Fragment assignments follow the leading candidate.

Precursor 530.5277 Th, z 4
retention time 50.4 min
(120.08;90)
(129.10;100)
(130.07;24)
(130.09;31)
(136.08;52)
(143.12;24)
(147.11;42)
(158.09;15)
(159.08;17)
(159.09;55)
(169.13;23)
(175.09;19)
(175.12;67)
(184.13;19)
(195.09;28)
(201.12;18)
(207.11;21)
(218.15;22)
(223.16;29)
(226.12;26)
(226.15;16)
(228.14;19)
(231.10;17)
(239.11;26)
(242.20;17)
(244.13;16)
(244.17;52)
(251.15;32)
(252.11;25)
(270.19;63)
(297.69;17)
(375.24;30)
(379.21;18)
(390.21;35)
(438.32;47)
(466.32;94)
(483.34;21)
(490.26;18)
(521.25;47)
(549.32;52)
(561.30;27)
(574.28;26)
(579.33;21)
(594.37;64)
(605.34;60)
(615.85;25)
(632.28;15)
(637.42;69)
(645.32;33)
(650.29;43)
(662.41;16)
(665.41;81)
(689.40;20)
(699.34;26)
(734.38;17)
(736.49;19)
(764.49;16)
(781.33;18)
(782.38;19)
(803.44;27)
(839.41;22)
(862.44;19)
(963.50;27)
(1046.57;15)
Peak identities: 147.11 = y(1)+ +K, 244.17 = y(2)+ +P, 244.13 = y(4)++ +EN, 574.28 = y(5)+ +S, 645.32 = y(6)+ +A, 782.38 = y(7)+ +H, 839.41 = y(8)+ +G, 270.19 = b(2)+ +RI, 184.13 = b(3)++ +P, 466.32 = b(4)+ +V, 594.37 = b(5)+ +Q, 297.69 = b(5)++, 665.41 = b(6)+ +A, 764.49 = b(7)+ +V, 129.10 = y(1)-H2O+, 130.09 = y(1)-NH3+, 226.15 = y(2)-H2O+, 175.12 = b(3)-H2O++, 242.20 = a(2)+, 438.32 = a(4)+, 637.42 = a(6)+, 736.49 = a(7)+, 159.09 = Imm-W
Leading candidate: RIPVQAVWAGW[+15.9949]GHASENPK, 0.55; else RIPVQAVW[+15.9949]AGWGHASENPK, 0.15; else other, 0.30
Same sequence; the site is what is uncertain.

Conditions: The biological source of the sample is Homo sapiens. Recorded for this sample: strain: HEK293T; material: cells; genotype: SFB tag knock-in at endogenous RIF1 N-terminus; treatment: bait: SFB-RIF1; extract: soluble fraction, tandem affinity purification. Proteins were digested with trypsin. The measurements used Q Exactive HF as the mass spectrometer and HCD for fragmentation.